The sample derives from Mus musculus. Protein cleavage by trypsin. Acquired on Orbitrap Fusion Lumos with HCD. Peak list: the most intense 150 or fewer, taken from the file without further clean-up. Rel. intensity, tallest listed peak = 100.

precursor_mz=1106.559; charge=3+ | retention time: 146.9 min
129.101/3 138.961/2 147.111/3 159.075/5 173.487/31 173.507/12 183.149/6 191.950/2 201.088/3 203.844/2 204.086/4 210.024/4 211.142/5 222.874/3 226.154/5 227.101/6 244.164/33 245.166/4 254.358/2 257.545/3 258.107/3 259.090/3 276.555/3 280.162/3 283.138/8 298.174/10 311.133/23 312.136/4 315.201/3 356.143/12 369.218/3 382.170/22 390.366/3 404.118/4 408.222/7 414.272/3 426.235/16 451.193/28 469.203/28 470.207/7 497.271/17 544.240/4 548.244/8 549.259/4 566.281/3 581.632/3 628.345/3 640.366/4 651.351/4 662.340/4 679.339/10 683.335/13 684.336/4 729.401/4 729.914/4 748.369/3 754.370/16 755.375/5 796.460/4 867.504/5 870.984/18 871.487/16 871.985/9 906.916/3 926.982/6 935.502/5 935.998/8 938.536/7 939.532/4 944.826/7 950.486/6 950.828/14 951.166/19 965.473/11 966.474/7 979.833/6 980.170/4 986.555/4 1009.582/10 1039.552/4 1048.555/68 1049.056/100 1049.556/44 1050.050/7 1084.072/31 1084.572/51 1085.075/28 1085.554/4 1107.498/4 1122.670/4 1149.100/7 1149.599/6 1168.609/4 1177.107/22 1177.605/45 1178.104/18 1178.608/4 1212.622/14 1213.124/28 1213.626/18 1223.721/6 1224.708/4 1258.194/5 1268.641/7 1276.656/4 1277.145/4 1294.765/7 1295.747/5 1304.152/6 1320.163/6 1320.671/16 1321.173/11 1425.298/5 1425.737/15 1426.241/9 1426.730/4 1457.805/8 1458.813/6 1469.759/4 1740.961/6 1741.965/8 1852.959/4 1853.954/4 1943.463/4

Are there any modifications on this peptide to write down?
Yes, namely cyclisation to pyroglutamate on the N-terminus.

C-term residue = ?
The residue is lysine (K).

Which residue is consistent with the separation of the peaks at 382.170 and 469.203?
The interval measures 87.033 and matches serine (S), residue mass 87.032.

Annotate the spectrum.
129.101 is y1-H2O, 147.111 is y1, 159.075 is int(AS), 183.149 is int(PL-CO), 201.088 is int(EA), 211.142 is int(PL), 226.154 is y2-H2O, 227.101 is int(PE), 244.164 is y2, 245.166 is y2 isotope, 258.107 is int(AGE), 259.090 is int(EE), 283.138 is a4, 298.174 is int(SPL), 311.133 is b4, 312.136 is b4 isotope, 356.143 is int(PEE), 382.170 is b5, 414.272 is y4, 426.235 is int(PLSQ), 451.193 is b6-H2O, 469.203 is b6, 470.207 is b6 isotope, 497.271 is int(PLSQA), 548.244 is b7-H2O, 640.366 is y6, 679.339 is b8, 729.401 is y14 2+, 748.369 is b9-H2O, 796.460 is y7, 867.504 is y8, 870.984 is y17 2+, 871.487 is y17 2+ isotope, 871.985 is y17 2+ 2nd isotope, 926.982 is y18-NH3 2+, 935.502 is y18 2+, 935.998 is y18 2+ isotope, 938.536 is y9, 939.532 is y9 isotope, 965.473 is b11, 966.474 is b11 isotope, 1009.582 is y10, 1039.552 is y20-H2O 2+, 1048.555 is y20 2+, 1049.056 is y20 2+ isotope, 1049.556 is y20 2+ 2nd isotope, 1050.050 is y20 2+ 3rd isotope, 1084.072 is y21 2+, 1084.572 is y21 2+ isotope, 1085.075 is y21 2+ 2nd isotope, 1122.670 is y11, 1168.609 is y23-NH3 2+, 1177.107 is y23 2+, 1177.605 is y23 2+ isotope, 1178.104 is y23 2+ 2nd isotope, 1178.608 is y23 2+ 3rd isotope, 1212.622 is y24 2+, 1213.124 is y24 2+ isotope, 1213.626 is y24 2+ 2nd isotope, 1223.721 is y12, 1276.656 is y25 2+, 1294.765 is y13, 1320.163 is y26 2+, 1320.671 is y26 2+ isotope, 1321.173 is y26 2+ 2nd isotope, 1457.805 is y14, 1458.813 is y14 isotope, 1740.961 is y17, 1741.965 is y17 isotope, 1852.959 is y18-NH3, 1853.954 is y18-NH3 isotope

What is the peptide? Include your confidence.
(-17.03)-QGAAASPLSQAGEAPEEPSVYATLAAARPEAVPK (confidence 0.99)